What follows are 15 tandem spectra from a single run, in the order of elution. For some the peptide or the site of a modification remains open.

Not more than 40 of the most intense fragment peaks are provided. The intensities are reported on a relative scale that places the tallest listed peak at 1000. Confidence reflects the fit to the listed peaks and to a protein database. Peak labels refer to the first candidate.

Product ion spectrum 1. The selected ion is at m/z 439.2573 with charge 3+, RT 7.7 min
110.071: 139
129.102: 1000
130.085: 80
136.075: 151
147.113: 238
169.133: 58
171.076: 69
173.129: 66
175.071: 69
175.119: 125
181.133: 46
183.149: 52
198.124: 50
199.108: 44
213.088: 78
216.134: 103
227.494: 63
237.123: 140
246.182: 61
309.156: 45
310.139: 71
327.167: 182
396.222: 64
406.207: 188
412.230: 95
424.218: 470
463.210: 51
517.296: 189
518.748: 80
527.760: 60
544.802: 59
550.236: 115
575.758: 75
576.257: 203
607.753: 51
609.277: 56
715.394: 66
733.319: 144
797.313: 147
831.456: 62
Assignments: 147.113 is y1 | 517.296 is y5 | 831.456 is y8 | 544.802 is y11^2 | 129.102 is y1-H2O | 130.085 is y1-NH3
Sequence: KVASVDAKPTATK (0.90)
Modified residues: none
Molecular formula: C57H102N16O19
Precursor error: -0.5 ppm
Matched intensity: 32%
Order taken from the database: K1-V2, A3-V5, D6-K8, P9-T12

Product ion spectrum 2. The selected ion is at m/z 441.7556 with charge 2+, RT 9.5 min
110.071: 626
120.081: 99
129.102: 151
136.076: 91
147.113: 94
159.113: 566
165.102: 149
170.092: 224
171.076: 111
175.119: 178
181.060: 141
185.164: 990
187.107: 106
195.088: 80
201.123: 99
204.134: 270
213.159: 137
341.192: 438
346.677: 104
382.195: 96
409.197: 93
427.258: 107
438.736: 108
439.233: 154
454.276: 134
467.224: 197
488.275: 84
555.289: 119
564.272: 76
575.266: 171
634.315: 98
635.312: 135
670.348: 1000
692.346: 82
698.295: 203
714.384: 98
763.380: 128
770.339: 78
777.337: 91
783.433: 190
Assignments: 147.113 is y1 | 204.134 is y2 | 341.192 is y3 | 454.276 is y4 | 670.348 is y6 | 783.433 is y7 | 213.159 is b2 | 129.102 is y1-H2O | 187.107 is y2-NH3 | 185.164 is a2 | 195.088 is HG internal | 201.123 is IS internal | 467.224 is SELH internal | 110.071 is immonium H
Sequence: VISELHGK (0.99)
Modified residues: none
Molecular formula: C39H67N11O12
Precursor error: -0.5 ppm
Matched intensity: 56%
Order taken from the database: S3-E4

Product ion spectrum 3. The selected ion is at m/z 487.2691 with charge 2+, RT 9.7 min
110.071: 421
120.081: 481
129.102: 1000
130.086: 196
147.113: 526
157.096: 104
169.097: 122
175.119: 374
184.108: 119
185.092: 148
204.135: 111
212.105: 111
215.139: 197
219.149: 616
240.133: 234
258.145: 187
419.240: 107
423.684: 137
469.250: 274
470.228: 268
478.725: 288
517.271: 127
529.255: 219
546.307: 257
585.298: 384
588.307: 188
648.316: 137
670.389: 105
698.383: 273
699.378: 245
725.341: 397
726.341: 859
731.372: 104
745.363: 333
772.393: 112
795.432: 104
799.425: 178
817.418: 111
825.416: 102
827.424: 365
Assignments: 147.113 is y1 | 585.298 is b5 | 698.383 is b6 | 827.424 is b7 | 129.102 is y1-H2O | 130.086 is y1-NH3 | 258.145 is y2-H2O | 670.389 is a6
Sequence: KAQEQIEK (0.90)
Modified residues: none
Molecular formula: C41H72N12O15
Precursor error: -0.4 ppm
Matched intensity: 29%
Order taken from the database: K1-Q5

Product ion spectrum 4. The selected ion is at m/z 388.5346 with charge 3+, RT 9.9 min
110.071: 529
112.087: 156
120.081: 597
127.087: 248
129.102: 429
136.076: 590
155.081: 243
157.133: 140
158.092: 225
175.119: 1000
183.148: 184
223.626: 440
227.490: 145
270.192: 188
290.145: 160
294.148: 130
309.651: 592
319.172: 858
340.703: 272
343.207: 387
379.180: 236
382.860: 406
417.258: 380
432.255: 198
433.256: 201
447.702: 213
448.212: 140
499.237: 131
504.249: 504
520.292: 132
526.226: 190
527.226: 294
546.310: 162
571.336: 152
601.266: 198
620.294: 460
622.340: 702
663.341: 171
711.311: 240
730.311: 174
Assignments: 175.119 is y1 | 290.145 is y2 | 223.626 is y3^2 | 309.651 is y5^2 | 447.702 is y7^2 | 504.249 is y8^2 | 270.192 is b2 | 417.258 is b3 | 546.310 is b4 | 158.092 is y1-NH3 | 601.266 is y5-NH3 | 730.311 is y6-NH3 | 127.087 is b2-NH3^2 | 382.860 is p-NH3^3 | 112.087 is immonium R-NH3 | 120.081 is immonium F
Sequence: RLFEGDRDR (0.99)
Modified residues: none
Molecular formula: C48H78N18O16
Precursor error: -2.0 ppm
Matched intensity: 44%
Order taken from the database: G5-D6

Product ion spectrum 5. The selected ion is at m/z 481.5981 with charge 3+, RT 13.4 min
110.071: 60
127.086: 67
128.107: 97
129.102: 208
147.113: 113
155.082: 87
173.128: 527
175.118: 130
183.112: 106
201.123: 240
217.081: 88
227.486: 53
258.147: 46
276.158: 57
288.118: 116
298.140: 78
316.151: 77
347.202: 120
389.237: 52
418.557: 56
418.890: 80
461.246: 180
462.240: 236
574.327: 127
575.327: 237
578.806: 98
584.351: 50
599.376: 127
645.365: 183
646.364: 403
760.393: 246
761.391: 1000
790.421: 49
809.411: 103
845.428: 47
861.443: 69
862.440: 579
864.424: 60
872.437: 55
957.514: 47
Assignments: 175.118 is y1 | 584.351 is y5 | 110.071 is immonium H
Sequence: GDSLHLHVSKPPR (0.60)
Likely co-fragmented peptide: VTDALNATR (2+, m/z 480.76): 201.123 is b2 | 316.151 is b3 | 347.202 is y3 | 461.246 is y4 | 574.327 is y5 | 645.365 is y6 | 760.393 is y7 | 861.443 is y8

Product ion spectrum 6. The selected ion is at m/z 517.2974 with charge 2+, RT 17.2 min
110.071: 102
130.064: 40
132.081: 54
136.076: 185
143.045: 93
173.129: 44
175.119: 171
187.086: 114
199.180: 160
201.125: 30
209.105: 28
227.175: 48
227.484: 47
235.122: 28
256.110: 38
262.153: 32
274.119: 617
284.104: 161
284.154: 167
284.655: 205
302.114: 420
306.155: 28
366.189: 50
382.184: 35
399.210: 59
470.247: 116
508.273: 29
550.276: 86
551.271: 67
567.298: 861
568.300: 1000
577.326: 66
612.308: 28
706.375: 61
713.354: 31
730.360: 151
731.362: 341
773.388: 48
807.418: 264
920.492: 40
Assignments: 175.119 is y1 | 577.326 is y5 | 706.375 is y6 | 807.418 is y7 | 920.492 is y8 | 227.175 is b2 | 199.180 is a2
Sequence: IITETVTTR (0.90)
Modified residues: none
Molecular formula: C44H80N12O16
Precursor error: -1.2 ppm
Matched intensity: 13%
Order taken from the database: T5-T8

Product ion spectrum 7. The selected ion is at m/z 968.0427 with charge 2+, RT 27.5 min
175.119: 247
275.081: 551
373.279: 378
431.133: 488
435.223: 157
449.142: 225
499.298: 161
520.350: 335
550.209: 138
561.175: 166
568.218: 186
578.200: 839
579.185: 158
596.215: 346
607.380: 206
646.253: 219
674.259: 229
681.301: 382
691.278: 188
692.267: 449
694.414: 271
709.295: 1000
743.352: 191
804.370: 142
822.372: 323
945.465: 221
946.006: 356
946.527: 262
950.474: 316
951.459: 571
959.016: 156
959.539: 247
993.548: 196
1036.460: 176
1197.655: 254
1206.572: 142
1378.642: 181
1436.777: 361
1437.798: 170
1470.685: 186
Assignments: 175.119 is y1 | 1197.655 is y12 | 1436.777 is y15 | 499.298 is b4 | 993.548 is b10
Sequence: LQTRPAAPSAPGTGQLTLR (0.60)

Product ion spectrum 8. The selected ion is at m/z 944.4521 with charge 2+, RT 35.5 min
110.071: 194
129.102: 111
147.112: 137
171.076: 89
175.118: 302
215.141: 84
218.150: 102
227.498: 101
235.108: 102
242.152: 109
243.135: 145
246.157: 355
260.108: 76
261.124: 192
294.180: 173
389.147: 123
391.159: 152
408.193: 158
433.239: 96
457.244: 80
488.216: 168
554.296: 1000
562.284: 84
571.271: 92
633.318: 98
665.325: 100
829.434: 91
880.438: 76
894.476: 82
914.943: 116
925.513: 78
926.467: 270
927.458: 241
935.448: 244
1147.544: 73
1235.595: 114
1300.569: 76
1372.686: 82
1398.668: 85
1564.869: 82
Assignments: 147.112 is y1 | 218.150 is y2 | 433.239 is y4 | 562.284 is y5 | 633.318 is y6 | 1235.595 is y11 | 243.135 is b2 | 129.102 is y1-H2O | 829.434 is y8-H2O | 215.141 is a2 | 935.448 is p-H2O^2 | 389.147 is C[+57.0215]LD internal | 110.071 is immonium H
Sequence: ELIC[+57.0215]HC[+57.0215]LDTIAESQAK (0.90)
Modified residues: carbamidomethylation on C4 and carbamidomethylation on C6
Molecular formula: C78H130N22O28S2
Precursor error: +1.6 ppm
Matched intensity: 26%
Order taken from the database: E1-L2, I3-H5, C6-I10, S13-Q14

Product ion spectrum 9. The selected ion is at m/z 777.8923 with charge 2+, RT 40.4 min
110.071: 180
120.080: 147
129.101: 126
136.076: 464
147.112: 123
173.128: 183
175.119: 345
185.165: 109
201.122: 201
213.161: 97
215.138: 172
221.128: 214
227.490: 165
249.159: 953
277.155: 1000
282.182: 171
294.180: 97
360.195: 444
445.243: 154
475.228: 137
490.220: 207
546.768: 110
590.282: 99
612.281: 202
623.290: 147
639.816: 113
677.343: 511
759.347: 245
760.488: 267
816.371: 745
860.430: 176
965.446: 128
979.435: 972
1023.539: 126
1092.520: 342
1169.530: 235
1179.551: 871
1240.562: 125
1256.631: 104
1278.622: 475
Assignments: 175.119 is y1 | 360.195 is y3 | 475.228 is y4 | 612.281 is y5 | 759.347 is y6 | 816.371 is y7 | 979.435 is y8 | 490.220 is y8^2 | 1092.520 is y9 | 546.768 is y9^2 | 1179.551 is y10 | 590.282 is y10^2 | 1278.622 is y11 | 639.816 is y11^2 | 277.155 is b2 | 445.243 is b4-H2O | 249.159 is a2 | 173.128 is SL-CO internal | 185.165 is LV-CO internal | 201.122 is SL internal | 213.161 is LV internal | 110.071 is immonium H | 120.080 is immonium F | 136.076 is immonium Y
Sequence: YLVSLYGFHDGQR (0.99)
Modified residues: none
Molecular formula: C72H103N19O20
Precursor error: +4.7 ppm
Matched intensity: 75%
Order taken from the database: Y1-L2, G11-Q12

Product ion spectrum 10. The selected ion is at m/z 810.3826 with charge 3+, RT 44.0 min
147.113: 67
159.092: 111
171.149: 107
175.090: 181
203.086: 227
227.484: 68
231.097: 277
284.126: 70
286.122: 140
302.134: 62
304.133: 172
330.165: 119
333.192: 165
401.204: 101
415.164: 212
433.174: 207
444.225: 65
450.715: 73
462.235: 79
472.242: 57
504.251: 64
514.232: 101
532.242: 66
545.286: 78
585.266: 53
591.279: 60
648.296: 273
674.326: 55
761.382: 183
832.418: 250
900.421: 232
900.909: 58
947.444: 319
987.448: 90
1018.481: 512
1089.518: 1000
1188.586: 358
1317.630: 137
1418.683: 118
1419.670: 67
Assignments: 147.113 is y1 | 900.421 is y15^2 | 171.149 is a2 | 159.092 is immonium W
Sequence: VVNSETPVVVDFHAQWC[+57.0215]GPC[+57.0215]K (0.60)
Likely co-fragmented peptide: MATEVAADALGEEWK (2+, m/z 810.88): 203.086 is b2 | 304.133 is b3 | 333.192 is y2 | 433.174 is b4 | 462.235 is y3 | 532.242 is b5 | 591.279 is y4 | 648.296 is y5 | 761.382 is y6 | 832.418 is y7 | 947.444 is y8 | 1018.481 is y9 | 1089.518 is y10 | 1188.586 is y11 | 1317.630 is y12 | 1418.683 is y13

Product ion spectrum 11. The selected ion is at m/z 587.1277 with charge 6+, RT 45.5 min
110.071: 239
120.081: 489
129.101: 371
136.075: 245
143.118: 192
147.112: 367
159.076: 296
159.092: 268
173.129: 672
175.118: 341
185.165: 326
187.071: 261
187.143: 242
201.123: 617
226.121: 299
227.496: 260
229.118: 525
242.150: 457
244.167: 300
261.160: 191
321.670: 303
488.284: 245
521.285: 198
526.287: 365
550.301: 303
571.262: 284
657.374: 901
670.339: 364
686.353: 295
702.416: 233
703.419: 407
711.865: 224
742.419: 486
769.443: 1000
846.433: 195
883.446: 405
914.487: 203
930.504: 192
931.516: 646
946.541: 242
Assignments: 147.112 is y1 | 261.160 is y2 | 550.301 is y9^2 | 657.374 is y11^2 | 742.419 is y13^2 | 571.262 is b5 | 670.339 is b6 | 129.101 is y1-H2O | 110.071 is immonium H | 120.081 is immonium F | 136.075 is immonium Y
Sequence: FAHTNVESLVNKYDDDGEGITLFRPSHLTNK (0.60)

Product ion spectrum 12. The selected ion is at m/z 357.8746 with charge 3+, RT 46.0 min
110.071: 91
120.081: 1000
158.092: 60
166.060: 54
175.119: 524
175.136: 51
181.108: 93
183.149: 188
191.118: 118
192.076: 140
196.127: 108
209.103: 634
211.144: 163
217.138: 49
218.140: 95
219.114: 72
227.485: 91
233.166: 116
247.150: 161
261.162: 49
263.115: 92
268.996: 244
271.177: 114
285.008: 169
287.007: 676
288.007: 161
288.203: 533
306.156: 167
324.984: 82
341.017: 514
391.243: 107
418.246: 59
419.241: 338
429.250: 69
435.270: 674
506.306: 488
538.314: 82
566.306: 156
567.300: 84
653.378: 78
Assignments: 175.119 is y1 | 288.203 is y2 | 435.270 is y3 | 218.140 is y3^2 | 506.306 is y4 | 653.378 is y5 | 209.103 is b2 | 306.156 is b3 | 419.241 is b4 | 566.306 is b5 | 158.092 is y1-NH3 | 271.177 is y2-NH3 | 418.246 is y3-NH3 | 181.108 is a2 | 391.243 is a4 | 538.314 is a5 | 183.149 is PL-CO internal | 191.118 is FA-CO internal | 211.144 is PL internal | 219.114 is FA internal | 429.250 is PLFA internal | 110.071 is immonium H | 120.081 is immonium F
Sequence: AHPLFAFLR (0.99)
Modified residues: none
Molecular formula: C53H78N14O10
Precursor error: -0.5 ppm
Matched intensity: 68%
Order taken from the database: A1-H2

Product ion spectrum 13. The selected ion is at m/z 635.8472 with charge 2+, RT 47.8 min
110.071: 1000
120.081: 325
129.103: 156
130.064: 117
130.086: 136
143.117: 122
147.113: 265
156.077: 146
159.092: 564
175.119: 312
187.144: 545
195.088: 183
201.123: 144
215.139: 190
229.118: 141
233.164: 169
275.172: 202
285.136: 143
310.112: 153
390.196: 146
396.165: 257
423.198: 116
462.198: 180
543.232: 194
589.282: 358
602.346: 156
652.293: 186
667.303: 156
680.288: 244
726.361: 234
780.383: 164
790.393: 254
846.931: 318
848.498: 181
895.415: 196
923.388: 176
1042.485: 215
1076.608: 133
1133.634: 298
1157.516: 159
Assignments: 175.119 is y1 | 848.498 is y8 | 1076.608 is y10 | 1133.634 is y11 | 195.088 is b2 | 310.112 is b3 | 423.198 is b4 | 110.071 is immonium H | 120.081 is immonium F
Sequence: HGDIFTVLVGGR (0.90)
Modified residues: none
Molecular formula: C57H91N17O16
Precursor error: -2.5 ppm
Matched intensity: 29%
Order taken from the database: F5-G11

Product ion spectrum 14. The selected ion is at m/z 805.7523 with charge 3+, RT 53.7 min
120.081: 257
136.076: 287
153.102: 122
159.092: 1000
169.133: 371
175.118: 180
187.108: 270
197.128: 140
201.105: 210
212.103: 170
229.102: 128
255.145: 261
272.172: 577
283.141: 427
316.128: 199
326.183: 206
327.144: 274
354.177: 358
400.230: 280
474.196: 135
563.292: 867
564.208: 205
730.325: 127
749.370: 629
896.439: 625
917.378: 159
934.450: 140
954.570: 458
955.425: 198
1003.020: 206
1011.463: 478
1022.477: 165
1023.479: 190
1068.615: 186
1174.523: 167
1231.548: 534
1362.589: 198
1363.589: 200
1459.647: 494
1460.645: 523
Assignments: 934.450 is y8 | 1003.020 is y18^2 | 187.108 is a2 | 120.081 is immonium F
Sequence: DVPVGAIIC[+57.0215]ITVDKPEDVEAFK (0.60)

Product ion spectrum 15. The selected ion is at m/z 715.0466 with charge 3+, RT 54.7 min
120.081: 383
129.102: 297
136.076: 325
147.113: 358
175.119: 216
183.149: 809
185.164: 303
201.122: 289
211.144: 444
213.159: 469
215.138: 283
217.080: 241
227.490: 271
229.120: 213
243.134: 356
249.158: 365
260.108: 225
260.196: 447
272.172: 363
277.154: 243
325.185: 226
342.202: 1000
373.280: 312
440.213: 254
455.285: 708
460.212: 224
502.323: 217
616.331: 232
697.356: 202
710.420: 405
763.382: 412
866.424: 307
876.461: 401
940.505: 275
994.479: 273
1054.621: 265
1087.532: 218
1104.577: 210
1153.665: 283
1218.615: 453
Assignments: 175.119 is y1 | 866.424 is y7 | 994.479 is y8 | 1218.615 is y10-NH3 | 120.081 is immonium F
Sequence: LADPVEAVLQLQDC[+57.0215]GVFIR (0.60)

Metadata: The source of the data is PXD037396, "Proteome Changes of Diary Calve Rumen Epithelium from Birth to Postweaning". Origin (species): Bos taurus. The study follows how the rumen epithelium of dairy calves changes in protein make-up from birth to after weaning. Male Holstein calves were sampled at day 0, 30, 60 and 90 of age, five per age. Their rumen epithelium was profiled by label-free shotgun proteomics. The sample: strain: Holstein; material: rumen epithelium. Proteins were cut into peptides with trypsin. MS/MS on Q Exactive HF, fragmentation by HCD.